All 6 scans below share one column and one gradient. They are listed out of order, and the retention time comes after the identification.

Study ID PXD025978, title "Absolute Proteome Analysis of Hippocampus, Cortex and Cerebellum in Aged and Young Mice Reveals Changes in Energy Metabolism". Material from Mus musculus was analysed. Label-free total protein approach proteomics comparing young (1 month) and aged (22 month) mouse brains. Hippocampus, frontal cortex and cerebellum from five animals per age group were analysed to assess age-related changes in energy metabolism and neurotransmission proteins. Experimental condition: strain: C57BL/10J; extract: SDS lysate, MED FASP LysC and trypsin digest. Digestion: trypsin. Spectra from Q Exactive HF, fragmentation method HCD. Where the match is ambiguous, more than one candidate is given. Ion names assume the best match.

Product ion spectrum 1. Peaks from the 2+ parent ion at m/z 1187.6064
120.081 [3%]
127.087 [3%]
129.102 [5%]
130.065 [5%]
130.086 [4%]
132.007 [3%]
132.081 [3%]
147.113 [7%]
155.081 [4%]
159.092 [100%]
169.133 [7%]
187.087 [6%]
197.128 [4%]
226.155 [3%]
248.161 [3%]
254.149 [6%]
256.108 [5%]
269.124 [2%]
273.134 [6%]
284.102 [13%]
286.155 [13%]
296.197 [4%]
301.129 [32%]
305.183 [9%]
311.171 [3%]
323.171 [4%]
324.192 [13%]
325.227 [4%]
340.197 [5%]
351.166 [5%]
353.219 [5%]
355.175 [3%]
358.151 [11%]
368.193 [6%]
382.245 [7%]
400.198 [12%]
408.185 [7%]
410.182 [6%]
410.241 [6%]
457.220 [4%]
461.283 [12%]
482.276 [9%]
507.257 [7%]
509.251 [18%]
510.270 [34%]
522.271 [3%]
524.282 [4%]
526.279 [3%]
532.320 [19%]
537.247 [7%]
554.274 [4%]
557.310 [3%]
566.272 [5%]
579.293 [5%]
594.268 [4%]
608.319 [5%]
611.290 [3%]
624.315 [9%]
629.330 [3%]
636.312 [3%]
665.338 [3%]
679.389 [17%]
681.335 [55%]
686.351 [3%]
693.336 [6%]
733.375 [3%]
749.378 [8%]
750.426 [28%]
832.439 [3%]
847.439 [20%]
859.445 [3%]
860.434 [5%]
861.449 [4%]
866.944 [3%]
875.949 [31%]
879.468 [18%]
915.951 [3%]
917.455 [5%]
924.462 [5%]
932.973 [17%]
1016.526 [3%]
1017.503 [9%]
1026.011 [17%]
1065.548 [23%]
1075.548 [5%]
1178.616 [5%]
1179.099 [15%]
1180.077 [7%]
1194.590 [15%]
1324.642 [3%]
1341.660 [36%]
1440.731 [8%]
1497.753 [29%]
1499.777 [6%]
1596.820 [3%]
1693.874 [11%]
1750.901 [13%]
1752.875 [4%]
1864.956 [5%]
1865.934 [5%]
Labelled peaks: 147.113 (y1) | 248.161 (y2) | 305.183 (y3) | 461.283 (y4) | 532.320 (y5) | 679.389 (y6) | 750.426 (y7) | 879.468 (y8) | 1065.548 (y9) | 1194.590 (y10) | 1341.660 (y11) | 1440.731 (y12) | 1497.753 (y13) | 749.378 (y13 2+) | 1596.820 (y14) | 1693.874 (y15) | 847.439 (y15 2+) | 1750.901 (y16) | 875.949 (y16 2+) | 932.973 (y17 2+) | 1026.011 (y18 2+) | 1075.548 (y19 2+) | 324.192 (b3) | 510.270 (b4) | 624.315 (b5) | 681.335 (b6) | 129.102 (y1-H2O) | 130.086 (y1-NH3) | 1324.642 (y11-NH3) | 866.944 (y16-H2O 2+) | 924.462 (y17-NH3 2+) | 1017.503 (y18-NH3 2+) | 859.445 (b8-H2O) | 860.434 (b8-NH3) | 917.455 (b9-NH3) | 1016.526 (b10-NH3) | 197.128 (a2) | 296.197 (a3) | 482.276 (a4) | 1179.099 (p-NH3 2+) | 127.087 (int GP-CO) | 155.081 (int GP) | 254.149 (int GPV) | 269.124 (int NGP) | 273.134 (int WN-CO) | 286.155 (int VW) | 301.129 (int WN) | 311.171 (int GPVG) | 353.219 (int PVGV) | 358.151 (int WNG) | 368.193 (int NGPV) | 400.198 (int VWN) | 457.220 (int VWNG) | 629.330 (int PVGVFE) | 120.081 (Imm-F) | 159.092 (Imm-W)
Best hit: (pyro)-QIVWNGPVGVFEWEAFARGTK (prob. 99%)
tR = 105.6 min

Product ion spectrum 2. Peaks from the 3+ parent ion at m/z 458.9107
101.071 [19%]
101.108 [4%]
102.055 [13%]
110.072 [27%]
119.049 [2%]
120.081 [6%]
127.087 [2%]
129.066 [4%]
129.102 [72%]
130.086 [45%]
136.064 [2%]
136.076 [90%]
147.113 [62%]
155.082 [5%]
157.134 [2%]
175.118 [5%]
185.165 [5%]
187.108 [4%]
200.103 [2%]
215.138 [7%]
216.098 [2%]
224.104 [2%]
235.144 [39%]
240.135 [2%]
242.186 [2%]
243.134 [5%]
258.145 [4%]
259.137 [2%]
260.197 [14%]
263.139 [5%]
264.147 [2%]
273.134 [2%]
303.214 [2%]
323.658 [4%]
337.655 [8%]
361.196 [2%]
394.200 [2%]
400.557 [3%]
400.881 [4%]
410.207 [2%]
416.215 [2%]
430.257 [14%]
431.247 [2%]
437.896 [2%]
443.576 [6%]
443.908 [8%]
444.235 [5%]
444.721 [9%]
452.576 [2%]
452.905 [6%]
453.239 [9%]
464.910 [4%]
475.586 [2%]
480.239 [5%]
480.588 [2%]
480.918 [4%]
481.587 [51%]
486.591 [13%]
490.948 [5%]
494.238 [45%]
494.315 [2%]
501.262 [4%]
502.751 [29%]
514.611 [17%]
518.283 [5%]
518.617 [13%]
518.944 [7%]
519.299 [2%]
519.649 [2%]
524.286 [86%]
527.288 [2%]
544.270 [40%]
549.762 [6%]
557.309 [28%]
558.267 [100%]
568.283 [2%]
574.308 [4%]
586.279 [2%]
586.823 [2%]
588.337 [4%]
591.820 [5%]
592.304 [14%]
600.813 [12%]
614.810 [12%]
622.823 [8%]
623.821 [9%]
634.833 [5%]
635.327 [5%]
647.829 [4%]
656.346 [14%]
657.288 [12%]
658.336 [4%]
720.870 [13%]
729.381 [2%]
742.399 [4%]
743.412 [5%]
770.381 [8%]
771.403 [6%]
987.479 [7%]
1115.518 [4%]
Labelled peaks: 147.113 (y1) | 260.197 (y2) | 588.337 (y5) | 416.215 (b3) | 273.134 (b4 2+) | 337.655 (b5 2+) | 394.200 (b6 2+) | 494.238 (b8 2+) | 1115.518 (b9) | 558.267 (b9 2+) | 614.810 (b10 2+) | 129.102 (y1-H2O) | 130.086 (y1-NH3) | 242.186 (y2-H2O) | 200.103 (b3-NH3 2+) | 452.905 (p-H2O 3+) | 453.239 (p-NH3 3+) | 101.071 (Imm-Q) | 101.108 (Imm-K) | 102.055 (Imm-E)
Best hit: RRCEELEAQLK (prob. 99%)
tR = 30.6 min

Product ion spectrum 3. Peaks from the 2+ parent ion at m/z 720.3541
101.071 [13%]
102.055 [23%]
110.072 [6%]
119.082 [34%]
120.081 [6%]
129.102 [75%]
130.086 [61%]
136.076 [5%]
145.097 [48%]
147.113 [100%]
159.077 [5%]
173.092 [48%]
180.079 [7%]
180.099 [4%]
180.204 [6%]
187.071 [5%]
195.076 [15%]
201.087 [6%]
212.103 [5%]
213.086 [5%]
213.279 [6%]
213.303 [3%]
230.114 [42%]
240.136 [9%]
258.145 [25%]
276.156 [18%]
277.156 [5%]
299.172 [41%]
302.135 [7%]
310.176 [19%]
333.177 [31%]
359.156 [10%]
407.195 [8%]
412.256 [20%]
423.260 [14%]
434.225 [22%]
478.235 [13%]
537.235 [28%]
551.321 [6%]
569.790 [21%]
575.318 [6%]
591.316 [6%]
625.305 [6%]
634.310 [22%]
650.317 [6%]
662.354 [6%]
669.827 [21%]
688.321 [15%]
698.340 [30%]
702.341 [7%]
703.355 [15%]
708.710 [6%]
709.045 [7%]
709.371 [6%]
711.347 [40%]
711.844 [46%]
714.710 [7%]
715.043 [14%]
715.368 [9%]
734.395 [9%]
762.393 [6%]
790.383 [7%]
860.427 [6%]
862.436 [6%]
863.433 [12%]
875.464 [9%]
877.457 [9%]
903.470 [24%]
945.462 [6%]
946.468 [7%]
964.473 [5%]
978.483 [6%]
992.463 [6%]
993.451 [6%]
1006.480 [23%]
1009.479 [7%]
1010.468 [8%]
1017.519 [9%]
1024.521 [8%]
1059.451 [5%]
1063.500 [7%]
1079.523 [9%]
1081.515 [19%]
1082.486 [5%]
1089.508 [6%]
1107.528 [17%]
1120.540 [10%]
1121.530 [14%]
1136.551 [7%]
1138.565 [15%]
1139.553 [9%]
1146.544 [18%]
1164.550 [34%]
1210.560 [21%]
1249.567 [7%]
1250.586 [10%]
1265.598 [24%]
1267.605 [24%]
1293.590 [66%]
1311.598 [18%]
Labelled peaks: 147.113 (y1) | 276.156 (y2) | 333.177 (y3) | 434.225 (y4) | 537.235 (y5) | 650.317 (y6) | 877.457 (y8) | 1024.521 (y9) | 1138.565 (y10) | 569.790 (y10 2+) | 1267.605 (y11) | 634.310 (y11 2+) | 669.827 (y12 2+) | 173.092 (b2) | 302.135 (b3) | 790.383 (b7) | 903.470 (b8) | 1006.480 (b9) | 1107.528 (b10) | 1164.550 (b11) | 1293.590 (b12) | 129.102 (y1-H2O) | 130.086 (y1-NH3) | 258.145 (y2-H2O) | 860.427 (y8-NH3) | 1250.586 (y11-NH3) | 625.305 (y11-H2O 2+) | 1089.508 (b10-H2O) | 1146.544 (b11-H2O) | 145.097 (a2) | 762.393 (a7) | 978.483 (a9) | 1136.551 (a11) | 1265.598 (a12) | 711.347 (p-H2O 2+) | 711.844 (p-NH3 2+) | 159.077 (int TG) | 187.071 (int GE) | 201.087 (int AE) | 102.055 (Imm-E) | 120.081 (Imm-F)
Best hit: TAENFRALCTGEK (prob. 99%)
Apparently also in the isolation window: TQEAM(ox)EAALAMEK, charge 2, m/z 719.83; its peaks: 230.114 (b2) | 359.156 (b3) | 407.195 (y3) | 478.235 (y4) | 591.316 (y5) | 662.354 (y6) | 862.436 (y8)
tR = 47.6 min

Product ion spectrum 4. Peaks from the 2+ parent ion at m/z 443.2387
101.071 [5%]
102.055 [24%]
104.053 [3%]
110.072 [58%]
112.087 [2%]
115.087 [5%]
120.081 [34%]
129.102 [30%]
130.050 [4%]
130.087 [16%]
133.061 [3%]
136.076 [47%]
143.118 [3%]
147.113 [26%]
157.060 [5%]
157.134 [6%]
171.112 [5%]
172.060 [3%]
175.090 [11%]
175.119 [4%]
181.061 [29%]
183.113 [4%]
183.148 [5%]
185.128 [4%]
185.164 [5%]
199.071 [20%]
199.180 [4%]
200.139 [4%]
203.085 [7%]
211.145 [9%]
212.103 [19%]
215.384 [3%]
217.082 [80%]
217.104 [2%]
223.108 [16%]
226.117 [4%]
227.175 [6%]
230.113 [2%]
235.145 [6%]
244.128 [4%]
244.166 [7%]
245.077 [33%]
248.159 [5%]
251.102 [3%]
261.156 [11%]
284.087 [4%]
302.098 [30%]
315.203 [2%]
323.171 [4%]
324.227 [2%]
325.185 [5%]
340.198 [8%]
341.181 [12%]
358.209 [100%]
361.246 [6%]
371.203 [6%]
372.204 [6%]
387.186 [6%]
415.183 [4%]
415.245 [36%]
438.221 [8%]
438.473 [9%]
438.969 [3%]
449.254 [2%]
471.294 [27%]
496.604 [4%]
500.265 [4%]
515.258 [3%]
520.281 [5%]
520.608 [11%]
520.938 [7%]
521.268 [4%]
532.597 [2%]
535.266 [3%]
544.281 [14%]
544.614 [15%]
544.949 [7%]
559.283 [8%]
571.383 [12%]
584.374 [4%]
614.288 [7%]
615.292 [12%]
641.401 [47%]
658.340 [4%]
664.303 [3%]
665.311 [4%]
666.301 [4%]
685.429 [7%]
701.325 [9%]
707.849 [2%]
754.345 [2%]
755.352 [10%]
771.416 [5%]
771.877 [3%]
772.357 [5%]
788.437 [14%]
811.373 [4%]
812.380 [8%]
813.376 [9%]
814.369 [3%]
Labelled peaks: 147.113 (y1) | 261.156 (y2) | 358.209 (y3) | 471.294 (y4) | 584.374 (y5) | 641.401 (y6) | 245.077 (b2) | 302.098 (b3) | 415.183 (b4) | 129.102 (y1-H2O) | 130.087 (y1-NH3) | 244.128 (y2-NH3) | 340.198 (y3-H2O) | 341.181 (y3-NH3) | 284.087 (b3-H2O) | 217.082 (a2) | 387.186 (a4) | 324.227 (int LLP) | 325.185 (int LPN) | 102.055 (Imm-E)
Best hit: DEGLLPNK (prob. 99%)
tR = 45.0 min

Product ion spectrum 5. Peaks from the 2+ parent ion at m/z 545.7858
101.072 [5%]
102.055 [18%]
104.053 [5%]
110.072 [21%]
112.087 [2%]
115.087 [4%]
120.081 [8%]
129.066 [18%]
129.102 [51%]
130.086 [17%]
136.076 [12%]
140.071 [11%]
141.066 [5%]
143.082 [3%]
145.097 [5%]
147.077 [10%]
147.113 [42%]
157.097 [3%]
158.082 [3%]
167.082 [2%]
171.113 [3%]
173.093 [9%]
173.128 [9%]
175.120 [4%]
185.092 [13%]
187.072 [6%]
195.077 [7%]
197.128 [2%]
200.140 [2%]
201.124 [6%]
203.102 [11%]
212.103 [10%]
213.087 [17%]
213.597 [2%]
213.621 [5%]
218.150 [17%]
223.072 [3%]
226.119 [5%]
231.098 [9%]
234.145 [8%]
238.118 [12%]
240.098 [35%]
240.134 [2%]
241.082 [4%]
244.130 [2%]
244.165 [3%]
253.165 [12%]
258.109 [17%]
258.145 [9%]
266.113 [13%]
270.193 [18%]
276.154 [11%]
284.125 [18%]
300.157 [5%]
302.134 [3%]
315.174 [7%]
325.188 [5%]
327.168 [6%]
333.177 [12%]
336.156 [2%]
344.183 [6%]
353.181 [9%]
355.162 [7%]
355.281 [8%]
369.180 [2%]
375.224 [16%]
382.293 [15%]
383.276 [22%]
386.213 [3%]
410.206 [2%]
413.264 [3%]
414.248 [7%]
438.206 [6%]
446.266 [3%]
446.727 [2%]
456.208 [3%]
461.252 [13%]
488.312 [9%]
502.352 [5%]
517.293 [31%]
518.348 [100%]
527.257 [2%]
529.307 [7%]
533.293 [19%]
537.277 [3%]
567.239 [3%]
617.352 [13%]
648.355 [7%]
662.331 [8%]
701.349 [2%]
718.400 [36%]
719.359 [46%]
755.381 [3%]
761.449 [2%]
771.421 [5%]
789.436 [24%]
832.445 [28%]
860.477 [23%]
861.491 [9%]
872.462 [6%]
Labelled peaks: 147.113 (y1) | 276.154 (y2) | 375.224 (y3) | 488.312 (y4) | 617.352 (y5) | 718.400 (y6) | 789.436 (y7) | 860.477 (y8) | 231.098 (b2) | 302.134 (b3) | 129.102 (y1-H2O) | 130.086 (y1-NH3) | 258.145 (y2-H2O) | 771.421 (y7-H2O) | 386.213 (y7-H2O 2+) | 213.087 (b2-H2O) | 284.125 (b3-H2O) | 355.162 (b4-H2O) | 456.208 (b5-H2O) | 102.055 (a1) | 203.102 (a2) | 537.277 (p-NH3 2+) | 226.119 (int TAA-H2O) | 244.130 (int TAA) | 344.183 (int TEI)
Best hit: ETAATEIVEK (prob. 99%)
tR = 37.7 min

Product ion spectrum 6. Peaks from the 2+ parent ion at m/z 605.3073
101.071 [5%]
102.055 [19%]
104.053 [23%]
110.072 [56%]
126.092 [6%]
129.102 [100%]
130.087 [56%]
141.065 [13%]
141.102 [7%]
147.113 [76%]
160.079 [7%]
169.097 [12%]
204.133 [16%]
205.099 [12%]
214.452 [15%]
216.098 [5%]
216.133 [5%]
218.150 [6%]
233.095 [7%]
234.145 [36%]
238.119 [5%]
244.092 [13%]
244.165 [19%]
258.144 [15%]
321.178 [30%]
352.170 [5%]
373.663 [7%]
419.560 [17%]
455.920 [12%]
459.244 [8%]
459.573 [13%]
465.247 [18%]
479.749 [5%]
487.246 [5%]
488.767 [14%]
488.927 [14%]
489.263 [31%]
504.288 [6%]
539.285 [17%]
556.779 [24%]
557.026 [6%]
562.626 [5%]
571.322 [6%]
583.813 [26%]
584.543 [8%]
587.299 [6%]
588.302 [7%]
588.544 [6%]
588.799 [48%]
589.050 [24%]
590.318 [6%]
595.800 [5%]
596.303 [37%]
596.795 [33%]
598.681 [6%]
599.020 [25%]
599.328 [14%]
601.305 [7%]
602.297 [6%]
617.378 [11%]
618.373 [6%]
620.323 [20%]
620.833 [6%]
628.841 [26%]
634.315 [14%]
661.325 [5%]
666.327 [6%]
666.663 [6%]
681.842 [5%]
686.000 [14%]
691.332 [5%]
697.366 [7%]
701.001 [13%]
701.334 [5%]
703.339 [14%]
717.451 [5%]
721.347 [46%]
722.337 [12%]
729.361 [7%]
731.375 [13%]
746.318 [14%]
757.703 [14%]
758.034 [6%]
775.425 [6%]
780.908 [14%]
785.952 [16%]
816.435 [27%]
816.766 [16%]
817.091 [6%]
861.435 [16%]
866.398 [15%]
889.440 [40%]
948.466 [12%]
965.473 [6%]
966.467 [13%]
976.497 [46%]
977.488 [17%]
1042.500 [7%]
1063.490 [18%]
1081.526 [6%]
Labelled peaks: 147.113 (y1) | 234.145 (y2) | 321.178 (y3) | 489.263 (y5) | 487.246 (b4) | 634.315 (b5) | 721.347 (b6) | 889.440 (b8) | 129.102 (y1-H2O) | 130.087 (y1-NH3) | 216.133 (y2-H2O) | 703.339 (b6-H2O) | 352.170 (b6-H2O 2+) | 596.303 (p-H2O 2+) | 596.795 (p-NH3 2+) | 101.071 (Imm-Q) | 104.053 (Imm-M)
Best hit: RMQAFSPASSK (prob. 99%)
tR = 27.5 min